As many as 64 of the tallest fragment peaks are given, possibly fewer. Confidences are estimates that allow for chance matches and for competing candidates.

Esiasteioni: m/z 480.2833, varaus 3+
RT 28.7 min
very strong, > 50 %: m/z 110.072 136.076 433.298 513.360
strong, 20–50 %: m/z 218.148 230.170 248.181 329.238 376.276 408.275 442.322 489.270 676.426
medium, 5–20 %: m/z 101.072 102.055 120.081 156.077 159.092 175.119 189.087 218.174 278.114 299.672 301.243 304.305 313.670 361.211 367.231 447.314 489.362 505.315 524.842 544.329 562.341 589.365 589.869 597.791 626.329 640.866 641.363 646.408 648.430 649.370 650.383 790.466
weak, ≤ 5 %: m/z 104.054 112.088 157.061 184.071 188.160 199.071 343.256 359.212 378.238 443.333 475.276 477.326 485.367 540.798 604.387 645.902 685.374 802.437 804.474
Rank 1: (tmt)-VIAYNSEGK(tmt), probability 99%
Modifications: a TMT 6/10/11-plex tag on the N-terminus and a TMT 6/10/11-plex tag on K9; Elemental formula: C59[13C]8H109N13[15N]2O19; Monoisotopic mass: 1437.8233 Da; Mass error: +3.3 ppm; Share of listed intensity explained: 53%; Bond coverage: 8 of 8; Protein: Fibronectin type III domain containing 3a (Fndc3a, A0A8I6AXU9); Protein positions: 560-568; Species: Rattus norvegicus; Order taken from the database: none
Peak annotations: 433.298 y2 | 513.360 b3 | 136.076 imm Y | 376.276 y1 | 230.170 tag ion | 676.426 b4 | 442.322 b2 | 329.238 b1 | 562.341 y3 | 649.370 y4 | 102.055 imm E | 790.466 b5 | 544.329 y3-H2O | 648.430 a4 | 301.243 a1 | 278.114 internal YN | 485.367 a3

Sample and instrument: Sample source (organism): Rattus norvegicus. Conditions of this sample: material: adenohypophysis; multiplexed conditions: negative control and GnRH (gonadorelin) treated. Protease: trypsin. For these measurements the instrument was Q Exactive HF and fragmentation was done by HCD.